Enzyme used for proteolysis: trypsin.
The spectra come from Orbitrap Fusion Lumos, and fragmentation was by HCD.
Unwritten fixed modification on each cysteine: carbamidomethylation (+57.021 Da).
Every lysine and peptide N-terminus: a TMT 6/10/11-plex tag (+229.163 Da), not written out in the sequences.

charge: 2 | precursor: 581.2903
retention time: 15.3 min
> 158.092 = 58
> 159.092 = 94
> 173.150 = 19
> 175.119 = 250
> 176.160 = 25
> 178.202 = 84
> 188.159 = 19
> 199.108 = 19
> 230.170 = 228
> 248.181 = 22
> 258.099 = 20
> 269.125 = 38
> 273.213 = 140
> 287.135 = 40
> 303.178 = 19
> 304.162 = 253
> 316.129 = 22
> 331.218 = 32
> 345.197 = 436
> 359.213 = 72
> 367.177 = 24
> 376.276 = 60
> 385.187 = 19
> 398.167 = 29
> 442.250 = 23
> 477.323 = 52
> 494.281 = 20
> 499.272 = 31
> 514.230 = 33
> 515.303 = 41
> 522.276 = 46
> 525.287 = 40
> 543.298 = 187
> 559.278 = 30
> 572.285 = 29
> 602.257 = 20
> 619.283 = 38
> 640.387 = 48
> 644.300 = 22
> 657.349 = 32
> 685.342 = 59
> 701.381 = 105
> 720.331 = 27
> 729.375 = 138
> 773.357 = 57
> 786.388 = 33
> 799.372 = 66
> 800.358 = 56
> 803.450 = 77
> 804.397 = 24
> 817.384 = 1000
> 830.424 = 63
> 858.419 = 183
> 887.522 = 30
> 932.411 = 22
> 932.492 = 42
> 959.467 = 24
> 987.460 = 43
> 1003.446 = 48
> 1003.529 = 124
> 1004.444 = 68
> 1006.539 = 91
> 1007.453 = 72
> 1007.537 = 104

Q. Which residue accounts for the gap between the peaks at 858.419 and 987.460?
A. Difference 129.041, in line with glutamate (E) (residue mass 129.043).

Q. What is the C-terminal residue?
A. Residue: arginine (R).

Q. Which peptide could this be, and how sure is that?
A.
1. DPTWEER (very high)

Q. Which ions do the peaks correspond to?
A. y1-NH3 (158.092), immonium W (159.092), y1 (175.119), int. PT (199.108), tag ion (230.170), y2-NH3 (287.135), y2 (304.162), int. WE (316.129), b1 (345.197), int. PTW-H2O (367.177), int. PTW (385.187), b2 (442.250), int. PTWE (514.230), a3 (515.303), b3-H2O (525.287), b3 (543.298), precursor-H2O++ (572.285), y4-NH3 (602.257), y4 (619.283), a4 (701.381), y5 (720.331), b4 (729.375), y6-H2O (799.372), y6-NH3 (800.358), y6 (817.384), a5 (830.424), b5 (858.419), a6 (959.467), b6 (987.460)

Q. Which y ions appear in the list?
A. y1, y2, y4, y5 and y6.